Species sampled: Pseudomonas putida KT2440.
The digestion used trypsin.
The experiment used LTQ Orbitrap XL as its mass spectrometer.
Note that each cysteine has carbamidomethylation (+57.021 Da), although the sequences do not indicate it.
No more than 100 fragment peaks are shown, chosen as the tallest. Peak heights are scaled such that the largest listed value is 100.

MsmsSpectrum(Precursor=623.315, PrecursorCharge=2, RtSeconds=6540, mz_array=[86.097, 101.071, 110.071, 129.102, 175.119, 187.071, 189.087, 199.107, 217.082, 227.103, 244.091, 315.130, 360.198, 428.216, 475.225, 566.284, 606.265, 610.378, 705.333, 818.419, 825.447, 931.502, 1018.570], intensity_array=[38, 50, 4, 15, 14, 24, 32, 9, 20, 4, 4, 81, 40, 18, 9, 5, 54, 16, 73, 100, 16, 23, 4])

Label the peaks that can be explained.
175.119 -> y1 +R | 360.198 -> y3 +QG | 475.225 -> y4 +D | 606.265 -> y5 +M | 705.333 -> y6 +V | 818.419 -> y7 +L | 931.502 -> y8 +I | 187.071 -> b2 +AD | 315.130 -> b3 +Q | 428.216 -> b4 +I | 244.091 -> int(DQ) | 86.097 -> imm L/I | 101.071 -> imm Q

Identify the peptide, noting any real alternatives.
ADQILVMDQGR 99%

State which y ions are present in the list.
y1, y3, y4, y5, y6, y7 and y8.

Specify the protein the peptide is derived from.
ATP-dependent lipid A-core flippase (msbA, Q88D92), residues 558 to 568.